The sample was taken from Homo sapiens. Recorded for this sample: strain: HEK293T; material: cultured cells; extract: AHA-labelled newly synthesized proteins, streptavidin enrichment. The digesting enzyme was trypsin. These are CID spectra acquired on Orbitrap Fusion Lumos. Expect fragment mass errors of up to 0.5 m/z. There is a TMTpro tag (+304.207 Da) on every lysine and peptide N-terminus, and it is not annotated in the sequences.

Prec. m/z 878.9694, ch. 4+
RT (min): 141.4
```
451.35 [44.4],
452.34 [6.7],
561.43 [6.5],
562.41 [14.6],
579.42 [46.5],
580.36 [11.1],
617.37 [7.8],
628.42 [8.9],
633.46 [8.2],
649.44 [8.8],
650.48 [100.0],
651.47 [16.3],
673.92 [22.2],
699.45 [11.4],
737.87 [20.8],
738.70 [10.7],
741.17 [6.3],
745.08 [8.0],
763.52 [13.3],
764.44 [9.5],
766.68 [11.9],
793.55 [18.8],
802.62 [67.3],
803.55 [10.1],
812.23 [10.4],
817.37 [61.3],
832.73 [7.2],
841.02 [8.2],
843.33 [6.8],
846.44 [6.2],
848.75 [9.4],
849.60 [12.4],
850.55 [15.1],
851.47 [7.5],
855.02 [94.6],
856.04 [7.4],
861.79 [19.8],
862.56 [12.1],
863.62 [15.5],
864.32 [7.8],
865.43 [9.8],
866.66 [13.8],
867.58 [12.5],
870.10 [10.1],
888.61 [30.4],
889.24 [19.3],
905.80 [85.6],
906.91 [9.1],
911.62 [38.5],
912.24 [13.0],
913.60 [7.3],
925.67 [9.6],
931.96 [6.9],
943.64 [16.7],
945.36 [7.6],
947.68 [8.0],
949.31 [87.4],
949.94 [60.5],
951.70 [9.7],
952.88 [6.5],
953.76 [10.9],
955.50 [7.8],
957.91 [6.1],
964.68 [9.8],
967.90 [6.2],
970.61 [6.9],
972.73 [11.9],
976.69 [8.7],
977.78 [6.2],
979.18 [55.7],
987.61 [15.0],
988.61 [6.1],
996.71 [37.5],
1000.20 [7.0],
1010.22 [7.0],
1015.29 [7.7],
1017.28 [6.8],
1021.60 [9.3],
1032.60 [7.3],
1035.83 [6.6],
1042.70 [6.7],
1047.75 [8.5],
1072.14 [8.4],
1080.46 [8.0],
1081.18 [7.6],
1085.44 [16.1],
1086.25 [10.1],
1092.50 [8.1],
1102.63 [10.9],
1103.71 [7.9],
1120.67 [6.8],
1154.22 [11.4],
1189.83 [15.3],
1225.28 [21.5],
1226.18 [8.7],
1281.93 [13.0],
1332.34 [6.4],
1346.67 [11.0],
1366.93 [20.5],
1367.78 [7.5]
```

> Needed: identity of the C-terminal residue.
Lysine (K).

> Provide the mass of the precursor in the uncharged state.
It is 3511.848 Da, since (m/z − 1.00728) × 4 gives that value.

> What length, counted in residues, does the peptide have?
Number of residues: 27.

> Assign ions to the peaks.
451.35 y1 +K
579.42 y2 +Q
650.48 y3 +A
763.52 y4 +I
850.55 y5 +S
951.70 y6 +T
955.50 y16 2+
617.37 b8 2+
1346.67 b9 +I
673.92 b9 2+
737.87 b10 2+ +Q
802.62 b11 2+ +E
996.71 b15 2+
1154.22 b18 2+ +PAF
1225.28 b20 2+ +AA
1281.93 b21 2+ +L
1332.34 b22 2+ +T
561.43 y2-H2O
562.41 y2-NH3
633.46 y3-NH3
1189.83 b19 2+ or y9-NH3
452.34 y1 iso1
580.36 y2 iso1
651.47 y3 iso1
851.47 y5 iso1
952.88 y6 iso1

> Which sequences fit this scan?
1) TLEEGHDFIQEFPGSPAFAALTSIAQK (99%)

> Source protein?
Cytosolic Fe-S cluster assembly factor NUBP2 (NUBP2, Q9Y5Y2), residues 235 to 261.